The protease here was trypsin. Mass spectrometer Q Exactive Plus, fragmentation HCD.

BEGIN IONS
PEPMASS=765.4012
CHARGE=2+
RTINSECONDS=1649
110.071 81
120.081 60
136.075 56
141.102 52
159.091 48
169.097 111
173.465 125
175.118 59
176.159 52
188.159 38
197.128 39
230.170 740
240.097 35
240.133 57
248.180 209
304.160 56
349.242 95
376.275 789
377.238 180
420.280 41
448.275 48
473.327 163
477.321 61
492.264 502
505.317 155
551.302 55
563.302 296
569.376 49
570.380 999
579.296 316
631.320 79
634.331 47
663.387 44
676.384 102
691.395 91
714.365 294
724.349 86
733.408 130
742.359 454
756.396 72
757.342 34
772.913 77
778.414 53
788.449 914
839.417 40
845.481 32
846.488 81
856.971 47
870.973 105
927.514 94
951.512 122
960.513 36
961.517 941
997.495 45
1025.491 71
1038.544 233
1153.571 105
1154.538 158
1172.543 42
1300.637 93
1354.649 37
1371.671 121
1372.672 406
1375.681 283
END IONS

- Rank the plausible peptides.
  (+229.16)-FDSYPWEK(+229.16)
Match probability: 0.99
Alternative assignments: -

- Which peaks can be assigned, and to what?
  788.449 y_4, 376.275 y_1, 230.170 tag ion, 492.264 b_2, 742.359 b_4, 579.296 b_3, 714.365 a_4, 1038.544 y_6, 377.238 b_1, 1154.538 b_7, 505.317 y_2, 951.512 y_5, 1153.571 y_7, 349.242 a_1, 691.395 y_3, 724.349 b_4-H2O, 756.396 precursor-H2O^2, 1025.491 b_6, 120.081 immonium F, 136.075 immonium Y, 551.302 a_3, 159.091 immonium W, 997.495 a_6, 839.417 b_5
Probable second peptide in the scan: (+229.16)-FADLGIDPPK(+229.16) [z=2] - 448.275 b_2, 473.327 y_2, 563.302 b_3, 570.380 y_3, 676.384 b_4, 733.408 b_5, 846.488 b_6, 961.517 b_7